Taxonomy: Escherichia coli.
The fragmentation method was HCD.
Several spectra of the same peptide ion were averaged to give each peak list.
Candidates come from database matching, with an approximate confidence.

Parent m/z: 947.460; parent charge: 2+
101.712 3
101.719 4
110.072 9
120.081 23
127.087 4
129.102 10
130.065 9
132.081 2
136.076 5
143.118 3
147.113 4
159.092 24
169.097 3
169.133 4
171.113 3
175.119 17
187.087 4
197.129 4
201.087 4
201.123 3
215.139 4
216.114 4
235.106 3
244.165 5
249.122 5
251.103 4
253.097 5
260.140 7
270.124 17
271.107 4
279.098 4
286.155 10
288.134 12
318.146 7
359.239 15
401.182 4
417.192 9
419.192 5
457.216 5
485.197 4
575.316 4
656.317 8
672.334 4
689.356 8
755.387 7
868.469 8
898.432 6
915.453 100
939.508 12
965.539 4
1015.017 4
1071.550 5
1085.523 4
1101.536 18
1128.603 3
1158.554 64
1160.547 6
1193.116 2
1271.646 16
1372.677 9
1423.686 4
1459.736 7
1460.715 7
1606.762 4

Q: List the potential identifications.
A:
  WTFSTLGWPENTDALR, probability 99%

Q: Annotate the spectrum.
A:
ion	m/z
y8	915.453
y10	1158.554
immonium W	159.092
immonium F	120.081
y9	1101.536
y1	175.119
b2-H2O	270.124
y11	1271.646
y3	359.239
b2	288.134
b3-H2O	417.192
y12	1372.677
y6	689.356
y13	1459.736
y13 isotope	1460.715
a2	260.140
y8-NH3	898.432
internal-TF	249.122
y5	575.316
internal-TL	215.139
internal-TL-H2O	197.129
y6-NH3	672.334
internal-LG-CO	143.118
internal-LG	171.113
internal-FS	235.106

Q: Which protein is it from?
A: Valine--tRNA ligase (valS, P07118), residues 482 to 497.

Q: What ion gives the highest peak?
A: At m/z 915.453 the ion is y8, which denotes the last 8 residues (PENTDALR), charge 1+.

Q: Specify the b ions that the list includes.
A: b2.

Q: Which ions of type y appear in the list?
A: y1, y3, y5, y6, y8, y9, y10, y11, y12 and y13.